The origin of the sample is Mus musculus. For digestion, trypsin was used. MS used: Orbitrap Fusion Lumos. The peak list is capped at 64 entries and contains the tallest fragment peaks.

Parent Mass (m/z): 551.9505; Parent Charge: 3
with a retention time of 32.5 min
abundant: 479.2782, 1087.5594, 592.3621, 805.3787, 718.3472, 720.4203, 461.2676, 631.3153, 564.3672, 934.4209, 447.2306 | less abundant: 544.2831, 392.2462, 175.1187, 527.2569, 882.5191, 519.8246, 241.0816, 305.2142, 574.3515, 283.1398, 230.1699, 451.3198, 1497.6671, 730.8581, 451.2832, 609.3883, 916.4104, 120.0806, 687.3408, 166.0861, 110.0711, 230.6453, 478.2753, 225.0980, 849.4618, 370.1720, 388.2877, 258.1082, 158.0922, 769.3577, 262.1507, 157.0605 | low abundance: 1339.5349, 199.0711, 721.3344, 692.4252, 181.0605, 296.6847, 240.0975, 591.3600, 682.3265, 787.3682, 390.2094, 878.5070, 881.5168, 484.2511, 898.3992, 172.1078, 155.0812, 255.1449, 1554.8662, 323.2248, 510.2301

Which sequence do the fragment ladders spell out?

Precursor neutral mass is 1652.830 Da (m/z 551.9505, charge state 3+).

y-ion series, C-terminus onward, starting at 19.018 (water plus a proton):
y1 175.1187: +156.1009 = R
y2 262.1507: +87.0320 = S
y3 390.2094: +128.0587 = Q
y4 447.2306: +57.0212 = G
y5 544.2831: +97.0525 = P
y6 631.3153: +87.0322 = S
y7 718.3472: +87.0319 = S
y8 805.3787: +87.0315 = S
y9 934.4209: +129.0422 = E
Final y -> MH+: 719.42 = an unread stretch

Series: b; read from: N-terminus; start: a proton (1.007):
b1 392.2462: +391.2389 = S with the terminal +304.21
b2 479.2782: +87.0320 = S
b3 592.3621: +113.0839 = L/I
b4 720.4203: +128.0582 = Q
b5 849.4618: +129.0415 = E

[TMTpro]-SSLQESSSPGQSR is the matched peptide, and its calculated mass is 1652.829 Da. The ladders do not distinguish L from I.

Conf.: confident, 99%
Explained peaks: 479.28 = b2+, 592.36 = b3+, 805.38 = y8+, 718.35 = y7+, 720.42 = b4+, 461.27 = b2-H2O+, 631.32 = y6+, 564.37 = a3+, 934.42 = y9+, 447.23 = y4+, 544.28 = y5+, 392.25 = b1+, 175.12 = y1+, 527.26 = y5-NH3+, 305.21 = intact tag, 574.35 = b3-H2O+, 283.14 = int PGQ, 451.28 = a2+, 916.41 = y9-H2O+, 849.46 = b5+, 370.17 = int SPGQ, 258.11 = int QE, 158.09 = y1-NH3+, 262.15 = y2+, 692.43 = a4+, 240.10 = int QE-H2O, 787.37 = y8-H2O+, 390.21 = y3+, 155.08 = int PG